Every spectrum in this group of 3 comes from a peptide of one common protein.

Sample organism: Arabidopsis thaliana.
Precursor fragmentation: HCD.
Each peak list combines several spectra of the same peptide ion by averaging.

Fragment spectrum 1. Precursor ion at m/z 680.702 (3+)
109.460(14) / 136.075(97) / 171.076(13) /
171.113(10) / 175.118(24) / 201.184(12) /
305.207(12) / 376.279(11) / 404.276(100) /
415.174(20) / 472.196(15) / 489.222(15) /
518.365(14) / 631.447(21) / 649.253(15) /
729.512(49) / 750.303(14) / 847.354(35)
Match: (itraq8)-VILVLYTSPTC(cam)GPC(cam)R, 99%
Matched peaks:
175.118 y1
489.222 y4
649.253 y5
750.303 y6
847.354 y7
404.276 b1
729.512 b4
415.174 y3-NH3
472.196 y4-NH3
376.279 a1
136.075 Imm-Y
305.207 whole tag

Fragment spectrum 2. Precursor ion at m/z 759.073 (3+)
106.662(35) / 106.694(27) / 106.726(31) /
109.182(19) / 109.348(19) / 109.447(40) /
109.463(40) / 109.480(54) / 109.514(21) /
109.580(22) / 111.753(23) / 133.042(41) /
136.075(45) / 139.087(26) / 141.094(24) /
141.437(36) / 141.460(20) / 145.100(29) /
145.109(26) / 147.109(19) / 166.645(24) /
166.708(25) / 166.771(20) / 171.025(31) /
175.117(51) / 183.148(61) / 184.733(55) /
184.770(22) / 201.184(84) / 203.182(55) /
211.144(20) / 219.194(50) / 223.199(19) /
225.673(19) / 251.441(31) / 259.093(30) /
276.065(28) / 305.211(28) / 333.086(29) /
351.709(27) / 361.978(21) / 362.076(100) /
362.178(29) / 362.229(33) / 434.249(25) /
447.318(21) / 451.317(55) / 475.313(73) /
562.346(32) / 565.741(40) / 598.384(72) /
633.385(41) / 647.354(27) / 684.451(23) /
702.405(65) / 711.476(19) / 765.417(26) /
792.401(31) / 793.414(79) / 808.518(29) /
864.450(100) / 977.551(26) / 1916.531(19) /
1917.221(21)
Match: (itraq8)-GISAC(cam)AIC(cam)DGASPLFK(itraq8), 99%
Matched peaks:
451.317 y1
598.384 y2
711.476 y3
808.518 y4
362.229 b1
475.313 b2
562.346 b3
633.385 b4
793.414 b5
864.450 b6
447.318 a2
765.417 a5
333.086 int C(cam)DG
133.042 Imm-C(cam)
305.211 whole tag

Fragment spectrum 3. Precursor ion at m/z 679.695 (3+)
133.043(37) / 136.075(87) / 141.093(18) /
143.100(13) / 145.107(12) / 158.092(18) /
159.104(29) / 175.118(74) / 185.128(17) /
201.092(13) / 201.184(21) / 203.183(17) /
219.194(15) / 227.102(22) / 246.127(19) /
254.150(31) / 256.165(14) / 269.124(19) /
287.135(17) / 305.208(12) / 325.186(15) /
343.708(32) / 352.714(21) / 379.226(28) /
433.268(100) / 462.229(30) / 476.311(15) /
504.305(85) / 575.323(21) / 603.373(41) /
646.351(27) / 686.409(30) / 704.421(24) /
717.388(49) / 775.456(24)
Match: (itraq8)-QAVTAAGSGC(cam)IAALSAER, 99%
Matched peaks:
175.118 y1
462.229 y4
646.351 y6
717.388 y7
433.268 b1
504.305 b2
603.373 b3
704.421 b4
775.456 b5
158.092 y1-NH3
287.135 y2-NH3
686.409 b4-H2O
476.311 a2
185.128 int IA
256.165 int IAA
133.043 Imm-C(cam)
305.208 whole tag

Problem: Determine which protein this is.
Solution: NADPH-dependent thioredoxin reductase 3 (NTRC, O22229).

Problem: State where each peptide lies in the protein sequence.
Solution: GISACAICDGASPLFK (213-228), QAVTAAGSGCIAALSAER (372-389), VILVLYTSPTCGPCR (444-458).

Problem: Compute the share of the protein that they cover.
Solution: Residue count: 49 covered of 529 total (9%).